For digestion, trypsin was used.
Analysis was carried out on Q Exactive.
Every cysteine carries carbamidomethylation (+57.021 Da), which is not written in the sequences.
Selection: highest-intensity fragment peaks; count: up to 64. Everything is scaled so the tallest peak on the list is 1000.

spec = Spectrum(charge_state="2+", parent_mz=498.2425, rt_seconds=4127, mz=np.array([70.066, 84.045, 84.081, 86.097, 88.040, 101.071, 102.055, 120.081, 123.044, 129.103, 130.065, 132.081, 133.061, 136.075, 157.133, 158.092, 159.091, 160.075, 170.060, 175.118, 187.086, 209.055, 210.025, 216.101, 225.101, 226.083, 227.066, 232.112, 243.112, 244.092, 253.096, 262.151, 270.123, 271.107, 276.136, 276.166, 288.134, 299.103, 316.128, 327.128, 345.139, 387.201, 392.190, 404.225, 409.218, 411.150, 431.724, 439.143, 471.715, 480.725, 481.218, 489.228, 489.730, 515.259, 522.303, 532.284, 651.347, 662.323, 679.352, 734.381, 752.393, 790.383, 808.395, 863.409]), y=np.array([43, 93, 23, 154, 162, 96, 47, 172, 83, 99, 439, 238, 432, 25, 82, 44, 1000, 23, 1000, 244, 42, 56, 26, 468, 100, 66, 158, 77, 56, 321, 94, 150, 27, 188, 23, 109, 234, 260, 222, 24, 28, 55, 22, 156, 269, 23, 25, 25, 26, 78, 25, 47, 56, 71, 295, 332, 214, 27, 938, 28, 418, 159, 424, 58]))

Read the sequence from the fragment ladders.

The precursor ion (m/z 498.2425, charge 2+) has a neutral mass of 994.470 Da.

From the C-terminus, the y series, with water plus one proton (19.018) as its origin:
y1 175.118: +156.100 = R
y2 262.151: +87.033 = S
y3 409.218: +147.067 = F
y4 522.303: +113.085 = L/I
y5 651.347: +129.044 = E
y6 752.393: +101.046 = T
The gap from the last y ion to the whole peptide (MH+) is 243.08, which corresponds to a gap that fits D + Q, or E + N, or G + W (order open)

From a start of one proton (1.007), the b ions read from the N-terminal end:
b2 244.092: +243.085 = a gap that fits D + Q, or E + N, or G + W (order open)
b3 345.139: +101.047 = T

Partial sequence: [243.085 Da]TELFSR. Leu and Ile weigh the same, so both are written L.

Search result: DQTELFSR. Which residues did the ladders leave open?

DQ accounts for the 243.085 gap (calc. 243.086).
Total: 994.472 Da calculated, 994.470 Da from the precursor.

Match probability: 99%
Assigned peaks:
m/z 752.393: y6
m/z 244.092: b2
m/z 522.303: y4
m/z 409.218: y3
m/z 175.118: y1
m/z 651.347: y5
m/z 120.081: imm(F)
m/z 88.040: a1
m/z 227.066: b2-NH3
m/z 86.097: imm(L/I)
m/z 262.151: y2
m/z 101.071: imm(Q)
m/z 84.045: imm(E-H2O)
m/z 226.083: b2-H2O
m/z 489.730: parent-NH3++
m/z 102.055: imm(E)
m/z 158.092: y1-NH3
m/z 345.139: b3
m/z 734.381: y6-H2O
m/z 431.724: y7-H2O++
m/z 327.128: b3-H2O
m/z 392.190: y3-NH3
Probable second peptide in the scan: WEFQQTR, 2+, precursor 497.74. Ions: y2 276.166, b2 316.128, y3 404.225, y4 532.284, y5 679.352, y6 808.395